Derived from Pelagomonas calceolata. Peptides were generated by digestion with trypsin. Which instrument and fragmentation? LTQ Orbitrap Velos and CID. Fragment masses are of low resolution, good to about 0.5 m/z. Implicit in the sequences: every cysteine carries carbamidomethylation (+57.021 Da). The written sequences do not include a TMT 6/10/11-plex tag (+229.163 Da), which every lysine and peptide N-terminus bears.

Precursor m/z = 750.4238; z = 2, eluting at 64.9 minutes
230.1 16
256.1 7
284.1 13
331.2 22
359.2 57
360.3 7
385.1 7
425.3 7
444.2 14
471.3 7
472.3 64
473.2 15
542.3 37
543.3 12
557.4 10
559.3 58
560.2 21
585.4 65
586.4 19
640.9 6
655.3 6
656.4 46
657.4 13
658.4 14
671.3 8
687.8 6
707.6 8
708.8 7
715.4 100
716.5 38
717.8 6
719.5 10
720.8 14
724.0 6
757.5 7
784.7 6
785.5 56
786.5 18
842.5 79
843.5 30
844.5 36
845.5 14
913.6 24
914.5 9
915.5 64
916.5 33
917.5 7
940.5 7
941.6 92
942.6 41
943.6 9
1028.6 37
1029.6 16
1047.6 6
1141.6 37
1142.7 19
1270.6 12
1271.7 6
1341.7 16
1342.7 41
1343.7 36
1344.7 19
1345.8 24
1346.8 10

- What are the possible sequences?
  ELLAEGVPWTR - 99%

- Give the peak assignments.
  - a1, 331.2
- b1, 359.2
- b1+i, 360.3
- a2 or y3-H2O, 444.2
- b2, 472.3
- b2+i, 473.2
- y4-NH3, 542.3
- y4-NH3+i, 543.3
- a3, 557.4
- y4, 559.3
- y4+i, 560.2
- b3, 585.4
- b3+i, 586.4
- b4, 656.4
- b4+i, 657.4
- y5, 658.4
- y6, 715.4
- y6+i, 716.5
- a5, 757.5
- b5, 785.5
- b5+i, 786.5
- b6, 842.5
- b6+i, 843.5
- y7, 844.5
- y7+i, 845.5
- a7, 913.6
- y8, 915.5
- y8+i, 916.5
- b7, 941.6
- b7+i, 942.6
- y9, 1028.6
- y9+i, 1029.6
- y10, 1141.6
- y10+i, 1142.7

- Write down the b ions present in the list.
  b1, b2, b3, b4, b5, b6 and b7.

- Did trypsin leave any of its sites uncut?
  Count: 0.

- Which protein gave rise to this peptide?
  Myosin motor domain-containing protein (PECAL_4P17010, A0A8J2WZ95), residues 473 to 483.

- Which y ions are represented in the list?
  y4, y5, y6, y7, y8, y9 and y10.